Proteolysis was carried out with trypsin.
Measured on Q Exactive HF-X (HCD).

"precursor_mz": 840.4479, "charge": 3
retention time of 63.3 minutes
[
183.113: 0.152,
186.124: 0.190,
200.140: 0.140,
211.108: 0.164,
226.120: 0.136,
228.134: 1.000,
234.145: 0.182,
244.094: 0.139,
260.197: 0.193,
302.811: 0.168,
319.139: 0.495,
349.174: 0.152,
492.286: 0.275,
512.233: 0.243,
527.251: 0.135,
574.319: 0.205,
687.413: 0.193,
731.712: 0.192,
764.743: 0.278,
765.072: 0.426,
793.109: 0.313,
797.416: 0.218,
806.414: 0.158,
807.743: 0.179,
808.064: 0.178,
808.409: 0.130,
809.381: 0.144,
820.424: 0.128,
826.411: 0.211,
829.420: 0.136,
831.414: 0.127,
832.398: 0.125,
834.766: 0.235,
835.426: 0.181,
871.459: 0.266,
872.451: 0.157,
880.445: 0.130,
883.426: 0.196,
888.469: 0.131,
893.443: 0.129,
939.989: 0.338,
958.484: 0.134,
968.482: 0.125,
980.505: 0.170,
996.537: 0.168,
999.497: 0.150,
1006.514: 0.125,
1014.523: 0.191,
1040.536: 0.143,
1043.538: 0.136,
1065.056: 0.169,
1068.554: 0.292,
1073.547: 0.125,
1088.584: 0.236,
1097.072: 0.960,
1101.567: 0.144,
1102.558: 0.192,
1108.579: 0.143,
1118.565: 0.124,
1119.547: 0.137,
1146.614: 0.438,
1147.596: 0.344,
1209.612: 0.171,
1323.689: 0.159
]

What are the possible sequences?
LNVGGSLHYTTLRTLTGQDTMLK
ID confidence: 99%

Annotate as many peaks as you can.
228.134 is b2, 1097.072 is y20^2+, 1146.614 is y21^2+, 765.072 is y21^3+ isotope, 939.989 is y16^2+, 1068.554 is y19^2+, 764.743 is y21^3+, 492.286 is y4, 871.459 is y15^2+, 834.766 is p-NH3^3+, 260.197 is y2, 731.712 is y20^3+, 1014.523 is b19^2+, 1065.056 is b20^2+, 996.537 is y17^2+, 211.108 is b2-NH3, 200.140 is a2, 893.443 is y8, 1006.514 is y9